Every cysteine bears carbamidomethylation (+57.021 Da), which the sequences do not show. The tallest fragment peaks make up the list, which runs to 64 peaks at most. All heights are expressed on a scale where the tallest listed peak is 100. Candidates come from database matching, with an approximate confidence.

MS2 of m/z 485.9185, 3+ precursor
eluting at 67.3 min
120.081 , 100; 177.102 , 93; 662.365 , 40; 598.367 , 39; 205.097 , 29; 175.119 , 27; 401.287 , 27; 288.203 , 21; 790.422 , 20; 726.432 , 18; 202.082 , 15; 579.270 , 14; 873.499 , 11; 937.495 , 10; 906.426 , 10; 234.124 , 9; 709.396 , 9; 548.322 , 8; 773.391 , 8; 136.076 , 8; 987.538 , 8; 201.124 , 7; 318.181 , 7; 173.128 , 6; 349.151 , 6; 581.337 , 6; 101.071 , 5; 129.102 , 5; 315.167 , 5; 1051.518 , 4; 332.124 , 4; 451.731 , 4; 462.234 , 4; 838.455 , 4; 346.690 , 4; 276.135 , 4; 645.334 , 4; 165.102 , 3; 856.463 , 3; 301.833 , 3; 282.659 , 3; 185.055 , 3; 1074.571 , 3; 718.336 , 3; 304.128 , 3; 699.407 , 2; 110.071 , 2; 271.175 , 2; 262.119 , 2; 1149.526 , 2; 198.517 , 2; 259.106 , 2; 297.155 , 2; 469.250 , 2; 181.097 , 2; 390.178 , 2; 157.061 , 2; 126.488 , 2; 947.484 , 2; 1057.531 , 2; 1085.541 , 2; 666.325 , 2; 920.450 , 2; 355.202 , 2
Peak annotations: y1 at 175.12, y2 at 288.20, y3 at 401.29, y4 at 548.32, y5 at 662.37, y6 at 790.42, y7 at 937.50, y7++ at 469.25, b2 at 205.10, b3 at 318.18, b6 at 666.33, y2-NH3 at 271.18, y5-CH4SO at 598.37, y5-NH3 at 645.33, y6-NH3 at 773.39, y7-CH4SO at 873.50, y8-CH4SO at 987.54, y9-CH4SO at 1074.57, a2 at 177.10, internal LS-CO at 173.13, internal LS at 201.12, internal SN at 202.08, internal NF-CO at 234.12, internal NF at 262.12, internal FQ at 276.14, internal LSN-H2O at 297.16, internal LSN at 315.17, internal SNF at 349.15, internal NFQ at 390.18, internal FLSN at 462.23, immonium Q at 101.07, immonium F at 120.08
Possible sequences: {"GFLSNFQNM[Oxidation]IIR": "99%"}
Error: -0.2 ppm
Bonds covered: 9 of 11
Precursor neutral mass: 1454.734 Da

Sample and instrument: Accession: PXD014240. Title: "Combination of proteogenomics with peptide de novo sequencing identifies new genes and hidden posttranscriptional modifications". Origin (species): Sordaria macrospora. Conditions of this sample: strain: R19027 (wild type); genotype: wild type; genome: PRJNA391581; material: mycelium; time: 7 days; medium: BMM liquid medium; method: trypsin digestion, pH 8. The protease here was trypsin.